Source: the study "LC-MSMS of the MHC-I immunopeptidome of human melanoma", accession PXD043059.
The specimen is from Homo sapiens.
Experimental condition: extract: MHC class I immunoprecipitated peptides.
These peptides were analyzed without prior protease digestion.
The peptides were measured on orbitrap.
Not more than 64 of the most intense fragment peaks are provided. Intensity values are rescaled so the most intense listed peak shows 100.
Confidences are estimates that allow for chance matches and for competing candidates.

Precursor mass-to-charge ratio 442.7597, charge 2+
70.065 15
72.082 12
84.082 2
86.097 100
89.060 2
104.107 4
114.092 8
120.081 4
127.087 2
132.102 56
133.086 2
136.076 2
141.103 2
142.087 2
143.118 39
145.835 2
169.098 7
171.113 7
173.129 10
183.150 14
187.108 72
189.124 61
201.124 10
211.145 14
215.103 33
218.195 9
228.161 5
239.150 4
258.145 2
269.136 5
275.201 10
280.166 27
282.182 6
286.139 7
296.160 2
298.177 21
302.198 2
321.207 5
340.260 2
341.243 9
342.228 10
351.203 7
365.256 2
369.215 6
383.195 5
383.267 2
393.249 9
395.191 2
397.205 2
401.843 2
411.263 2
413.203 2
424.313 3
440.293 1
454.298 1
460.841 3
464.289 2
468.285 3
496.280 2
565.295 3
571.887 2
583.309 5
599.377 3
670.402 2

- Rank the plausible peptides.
  DVAPLSLGL
Est. probability: 99%
Close rivals: none close

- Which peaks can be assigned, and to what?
  70.065 is imm(P), 72.082 is imm(V), 86.097 is imm(L/I), 114.092 is y1-H2O, 132.102 is y1, 141.103 is int(AP-CO), 169.098 is int(AP), 171.113 is y2-H2O, 173.129 is int(LS-CO), 183.150 is int(PL-CO), 187.108 is a2, 189.124 is y2, 201.124 is int(LS), 211.145 is int(PL), 215.103 is b2, 258.145 is a3, 280.166 is int(PLS-H2O), 282.182 is int(APL), 286.139 is b3, 298.177 is int(PLS), 369.215 is int(APLS), 383.195 is b4, 411.263 is int(PLSL), 468.285 is a5, 496.280 is b5, 565.295 is b6-H2O, 583.309 is b6, 599.377 is y6

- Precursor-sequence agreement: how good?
  Computed m/z 442.7580, giving +3.8 ppm error.